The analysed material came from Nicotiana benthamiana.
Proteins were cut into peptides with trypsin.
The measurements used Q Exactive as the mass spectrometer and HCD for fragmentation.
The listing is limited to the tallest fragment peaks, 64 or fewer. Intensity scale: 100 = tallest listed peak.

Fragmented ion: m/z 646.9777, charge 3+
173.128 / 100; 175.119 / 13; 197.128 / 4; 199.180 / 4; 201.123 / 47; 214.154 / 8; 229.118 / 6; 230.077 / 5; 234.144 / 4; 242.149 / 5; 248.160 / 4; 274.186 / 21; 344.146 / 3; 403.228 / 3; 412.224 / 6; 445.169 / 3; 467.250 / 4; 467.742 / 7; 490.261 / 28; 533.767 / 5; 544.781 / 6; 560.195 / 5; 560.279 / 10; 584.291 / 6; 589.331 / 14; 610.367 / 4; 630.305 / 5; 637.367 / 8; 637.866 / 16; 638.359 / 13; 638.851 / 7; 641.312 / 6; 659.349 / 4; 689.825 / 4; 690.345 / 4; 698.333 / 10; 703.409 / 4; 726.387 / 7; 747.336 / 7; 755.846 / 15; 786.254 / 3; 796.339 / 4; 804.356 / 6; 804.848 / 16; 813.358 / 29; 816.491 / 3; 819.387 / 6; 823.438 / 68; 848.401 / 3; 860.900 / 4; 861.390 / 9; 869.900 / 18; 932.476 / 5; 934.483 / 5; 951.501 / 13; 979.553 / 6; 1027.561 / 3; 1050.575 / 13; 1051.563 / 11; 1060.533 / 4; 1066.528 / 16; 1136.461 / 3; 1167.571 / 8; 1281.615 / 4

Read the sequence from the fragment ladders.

Precursor m/z 646.9777 at 3+ works out to 1937.911 Da neutral mass.

The y ions, taken from the C-terminus, build up from water plus a proton (19.018):
y1 175.119: +156.101 = R
y2 274.186: +99.067 = V
y3 403.228: +129.042 = E
y4 490.261: +87.033 = S
y5 589.331: +99.070 = V
y6 726.387: +137.056 = H
y7 823.438: +97.051 = P
y8 951.501: +128.063 = Q
y9 1066.528: +115.027 = D
y10 1167.571: +101.043 = T
y11 1281.615: +114.044 = N
What is left from the last y ion to MH+: 657.30 = residues left unassigned

So far the sequence reads <657.30>NTDQPHVSEVR, with masses in place of the unread parts.

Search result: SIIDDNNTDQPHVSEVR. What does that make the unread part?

The gap of 657.30 is SIIDDN, calculated 657.297.
Total: 1937.908 Da calculated, 1937.911 Da from the precursor.

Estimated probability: 0.99
What each peak is:
173.128 a2
175.119 y1
201.123 b2
229.118 int. ID
230.077 int. DN
274.186 y2
344.146 int. IDD
403.228 y3
412.224 y7(2+)
445.169 int. DNNT
467.250 y8-18(2+)
467.742 y8-17(2+)
490.261 y4
533.767 y9(2+)
584.291 y10(2+)
589.331 y5
641.312 y11(2+)
689.825 y12-17(2+)
698.333 y12(2+)
726.387 y6
747.336 y13-17(2+)
755.846 y13(2+)
804.356 y14-18(2+)
804.848 y14-17(2+)
813.358 y14(2+)
823.438 y7
860.900 y15-18(2+)
861.390 y15-17(2+)
869.900 y15(2+)
951.501 y8
1066.528 y9
1167.571 y10
1281.615 y11